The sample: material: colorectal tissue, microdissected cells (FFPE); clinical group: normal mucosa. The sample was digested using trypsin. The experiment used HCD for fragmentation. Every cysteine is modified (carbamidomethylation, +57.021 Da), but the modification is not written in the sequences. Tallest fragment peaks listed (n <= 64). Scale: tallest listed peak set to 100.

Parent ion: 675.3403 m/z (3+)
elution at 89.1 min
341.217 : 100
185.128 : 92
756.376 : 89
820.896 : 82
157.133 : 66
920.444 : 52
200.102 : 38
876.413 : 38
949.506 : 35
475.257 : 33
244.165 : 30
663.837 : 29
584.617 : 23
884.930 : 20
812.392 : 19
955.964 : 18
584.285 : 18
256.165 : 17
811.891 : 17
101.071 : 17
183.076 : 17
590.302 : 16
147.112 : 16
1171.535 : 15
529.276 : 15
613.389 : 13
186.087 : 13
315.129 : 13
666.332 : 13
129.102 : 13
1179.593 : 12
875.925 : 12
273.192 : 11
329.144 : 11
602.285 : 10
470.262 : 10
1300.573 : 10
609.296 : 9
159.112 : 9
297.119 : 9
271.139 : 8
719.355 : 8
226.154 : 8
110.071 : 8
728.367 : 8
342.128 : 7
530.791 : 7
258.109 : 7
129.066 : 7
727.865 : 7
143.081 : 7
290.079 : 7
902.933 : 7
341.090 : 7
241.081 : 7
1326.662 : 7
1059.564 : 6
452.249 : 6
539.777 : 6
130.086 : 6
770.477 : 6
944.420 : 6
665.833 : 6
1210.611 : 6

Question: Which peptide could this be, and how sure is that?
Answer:
1. LAAQEGQFTEPRPEEPPK (0.99)

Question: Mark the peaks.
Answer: 341.217 is y3 | 185.128 is b2 | 756.376 is y13(2+) | 820.896 is y14(2+) | 157.133 is a2 | 920.444 is y16(2+) | 200.102 is internal AQ | 876.413 is y15-NH3(2+) | 949.506 is y8 | 475.257 is y8(2+) | 244.165 is y2 | 663.837 is y11(2+) | 884.930 is y15(2+) | 812.392 is y14-H2O(2+) iso1 | 955.964 is y17(2+) | 256.165 is b3 | 811.891 is y14-H2O(2+) | 101.071 is immonium Q | 590.302 is y10(2+) | 147.112 is y1 | 186.087 is internal GQ | 315.129 is internal QEG | 129.102 is y1-H2O | 1179.593 is y10 | 875.925 is y15-H2O(2+) | 329.144 is internal AQE | 470.262 is y4 | 609.296 is internal PRPEE | 297.119 is internal QEG-H2O | 271.139 is internal AAQ | 719.355 is y12-NH3(2+) | 226.154 is y2-H2O | 728.367 is y12(2+) iso1 | 258.109 is internal QE | 727.865 is y12(2+) | 143.081 is internal AA | 1326.662 is y11 | 452.249 is y4-H2O | 539.777 is y9(2+) | 130.086 is y1-NH3